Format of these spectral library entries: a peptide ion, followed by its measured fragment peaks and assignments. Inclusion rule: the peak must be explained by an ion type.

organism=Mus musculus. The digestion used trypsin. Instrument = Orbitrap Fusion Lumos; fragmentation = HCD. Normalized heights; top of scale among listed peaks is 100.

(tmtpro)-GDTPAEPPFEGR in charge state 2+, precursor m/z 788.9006
112.087 2 R-NH3 immonium
175.119 5 y1
232.140 18 y2
374.170 3 internal PFE
471.224 6 internal EPPF
477.263 23 b2
550.319 4 a3
578.311 13 b3
605.303 5 y5
684.346 4 y6-H2O
685.331 20 y6-NH3
702.357 100 y6
746.402 9 b5
831.404 4 y7
847.448 5 a6
875.443 29 b6
999.490 18 y9
1082.529 3 y10-H2O
1100.538 42 y10
1215.565 3 y11
Conf.: 0.99

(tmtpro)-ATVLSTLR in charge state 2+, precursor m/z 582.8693
158.092 21 y1-NH3
175.119 100 y1
271.176 19 y2-NH3
288.203 27 y2
305.214 32 whole tag
348.257 27 a1
376.251 19 b1
477.299 33 b2
573.862 31 precursor-H2O++
576.368 62 b3
689.453 40 b4
758.475 20 b5-H2O
776.484 25 b5
789.486 24 y7
859.524 33 b6-H2O
Conf.: 0.99

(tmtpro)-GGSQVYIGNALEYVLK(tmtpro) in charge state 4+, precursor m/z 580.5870
136.076 69 Y immonium
243.109 12 internal GNA
243.133 5 internal LE
305.214 11 whole tag
356.194 6 internal IGNA
419.257 7 b2
451.320 100 y1
488.278 7 b3-H2O
506.290 10 b3
564.404 82 y2
606.356 8 a4
634.348 72 b4
663.472 17 y3
705.422 7 a5
733.417 57 b5
826.537 15 y4
896.481 25 b6
955.577 7 y5
1009.566 9 b7
1068.665 6 y6
Conf.: 0.99

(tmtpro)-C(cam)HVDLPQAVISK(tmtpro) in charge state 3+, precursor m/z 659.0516
101.071 12 Q immonium
110.071 21 H immonium
226.119 34 internal PQ
297.156 41 internal PQA
301.656 14 b2++
305.215 29 whole tag
396.225 14 internal PQAV
408.704 100 b4++
451.320 69 y1
465.246 50 b1
513.772 23 b6++
538.353 82 y2
577.803 35 b7++
602.306 23 b2
613.321 24 b8++
651.438 55 y3
750.508 15 y4
816.401 54 b4
821.545 25 y5
929.484 40 b5
Conf.: 0.99